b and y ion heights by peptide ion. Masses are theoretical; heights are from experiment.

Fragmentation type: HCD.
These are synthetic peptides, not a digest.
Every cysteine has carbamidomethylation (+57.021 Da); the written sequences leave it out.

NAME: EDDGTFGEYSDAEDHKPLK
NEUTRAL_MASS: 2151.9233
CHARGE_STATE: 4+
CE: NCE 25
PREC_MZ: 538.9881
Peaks
1. 147.113; 121 = y1
2. 260.197; 68 = y2
3. 357.250; 71 = y3
4. 434.882; 247 = y11^3
5. 469.259; 90 = y8^2
6. 518.173; 144 = b5
7. 526.772; 260 = y9^2
8. 545.927; 104 = y14^3
9. 570.288; 774 = y10^2
10. 622.404; 85 = y5
11. 651.820; 999 = y11^2
12. 716.341; 229 = y12^2
13. 722.263; 93 = b7
14. 744.852; 671 = y13^2
15. 851.305; 114 = b8

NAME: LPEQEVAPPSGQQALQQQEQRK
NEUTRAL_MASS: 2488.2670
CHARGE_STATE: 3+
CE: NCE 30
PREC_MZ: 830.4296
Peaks
1. 211.144; 66 = b2
2. 340.187; 89 = b3
3. 472.749; 53 = y7^2
4. 597.288; 111 = b5
5. 767.393; 244 = b7
6. 813.421; 135 = y14^2
7. 816.432; 73 = y6
8. 861.948; 999 = y15^2
9. 897.466; 379 = y16^2
10. 944.491; 136 = y7
11. 947.000; 169 = y17^2
12. 1011.522; 74 = y18^2
13. 1057.575; 73 = y8
14. 1128.612; 93 = y9
15. 1140.072; 72 = y20^2

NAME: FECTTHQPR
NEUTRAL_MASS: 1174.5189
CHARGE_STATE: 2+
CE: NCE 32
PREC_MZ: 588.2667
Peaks
1. 175.119; 93 = y1
2. 272.172; 692 = y2
3. 277.118; 433 = b2
4. 319.672; 91 = y5^2
5. 400.230; 353 = y3
6. 437.149; 225 = b3
7. 450.211; 896 = y7^2
8. 514.733; 234 = y8^2
9. 537.289; 628 = y4
10. 638.337; 586 = y5
11. 739.385; 598 = y6
12. 776.303; 79 = b6
13. 899.415; 999 = y7
14. 904.362; 135 = b7
15. 1028.458; 176 = y8

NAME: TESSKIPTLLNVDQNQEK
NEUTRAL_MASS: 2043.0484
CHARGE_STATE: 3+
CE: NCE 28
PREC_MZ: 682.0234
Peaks
1. 147.113; 60 = y1
2. 231.098; 548 = b2
3. 276.155; 63 = y2
4. 318.130; 45 = b3
5. 372.200; 12 = b7^2
6. 404.214; 54 = y3
7. 422.724; 80 = b8^2
8. 430.709; 66 = y7^2
9. 479.266; 160 = b9^2
10. 487.731; 46 = y8^2
11. 518.257; 154 = y4
12. 533.257; 82 = b5
13. 544.273; 65 = y9^2
14. 592.830; 137 = b11^2
15. 642.364; 90 = b12^2
16. 646.341; 405 = b6
17. 699.865; 67 = y12^2
18. 699.877; 67 = b13^2
19. 761.342; 999 = y6
20. 820.454; 16 = y14^2
21. 820.928; 87 = b15^2
22. 844.441; 268 = b8
23. 860.411; 454 = y7
24. 863.970; 22 = y15^2
25. 907.486; 259 = y16^2
26. 957.525; 523 = b9
27. 974.454; 803 = y8
28. 1070.609; 138 = b10
29. 1087.538; 164 = y9
30. 1184.652; 73 = b11
31. 1200.622; 19 = y10
32. 1398.722; 119 = y12
33. 1398.747; 119 = b13

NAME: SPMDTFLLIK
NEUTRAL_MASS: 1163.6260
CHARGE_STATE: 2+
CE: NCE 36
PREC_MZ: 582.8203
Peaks
1. 147.113; 795 = y1
2. 185.092; 789 = b2
3. 260.197; 579 = y2
4. 316.133; 92 = b3
5. 373.281; 490 = y3
6. 431.159; 184 = b4
7. 486.365; 257 = y4
8. 532.207; 53 = b5
9. 539.304; 408 = y9^2
10. 633.433; 182 = y5
11. 679.276; 110 = b6
12. 734.481; 428 = y6
13. 792.360; 119 = b7
14. 849.508; 999 = y7
15. 905.444; 28 = b8
16. 980.549; 915 = y8
17. 1077.601; 44 = y9

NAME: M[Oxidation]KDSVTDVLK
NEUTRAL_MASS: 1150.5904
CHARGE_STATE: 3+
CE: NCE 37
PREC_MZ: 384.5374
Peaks
1. 147.113; 895 = y1
2. 180.136; 8 = y3^2
3. 260.197; 999 = y2
4. 276.138; 223 = b2
5. 359.265; 340 = y3
6. 391.165; 171 = b3
7. 397.173; 50 = b7^2
8. 474.292; 449 = y4
9. 478.197; 280 = b4
10. 575.340; 431 = y5
11. 577.265; 38 = b5